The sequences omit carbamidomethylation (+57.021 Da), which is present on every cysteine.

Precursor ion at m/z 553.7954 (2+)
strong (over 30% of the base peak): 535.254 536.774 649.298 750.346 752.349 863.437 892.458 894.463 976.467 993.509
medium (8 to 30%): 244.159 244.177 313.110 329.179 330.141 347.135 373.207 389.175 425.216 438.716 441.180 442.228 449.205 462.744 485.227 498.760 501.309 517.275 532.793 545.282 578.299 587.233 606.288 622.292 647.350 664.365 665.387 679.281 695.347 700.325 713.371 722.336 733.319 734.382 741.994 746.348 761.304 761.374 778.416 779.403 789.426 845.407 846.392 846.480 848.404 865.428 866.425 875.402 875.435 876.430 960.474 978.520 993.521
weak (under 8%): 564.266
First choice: ITNNYKEPK (prob. 0.99)
Mods: none
Elemental formula: C49H79N13O16
Theoretical neutral mass: 1105.5768 Da
Mass error: -0.5 ppm
Matched intensity: 43%
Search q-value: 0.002
From protein: SusD family protein (SAMN05444388_11092, A0A1M5SQE6)
Protein positions: 196-204
Organism: Flavobacterium johnsoniae
Precursor neutral mass: 1105.576 Da
Ions assigned:
373.207 y3 +EPK
501.309 y4 +K
664.365 y5 +Y
778.416 y6 +N
892.458 y7 +N
993.509 y8 +T
329.179 b3 +ITN
606.288 b5 +NY
734.382 b6 +K
863.437 b7 +E
960.474 b8 +P
647.350 y5-NH3
761.374 y6-NH3
875.435 y7-NH3
976.467 y8-NH3
425.216 b4-H2O
845.407 b7-H2O
846.392 b7-NH3
545.282 parent-NH3++
330.141 internal TNN
535.254 internal NYKE
876.430 y7-NH3 isotope

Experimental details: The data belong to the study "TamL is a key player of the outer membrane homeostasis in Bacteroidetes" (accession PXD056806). Sample species: Flavobacterium johnsoniae. Sample conditions: medium: CYE medium. Protease: trypsin. Mass spectrometer: timsTOF Pro.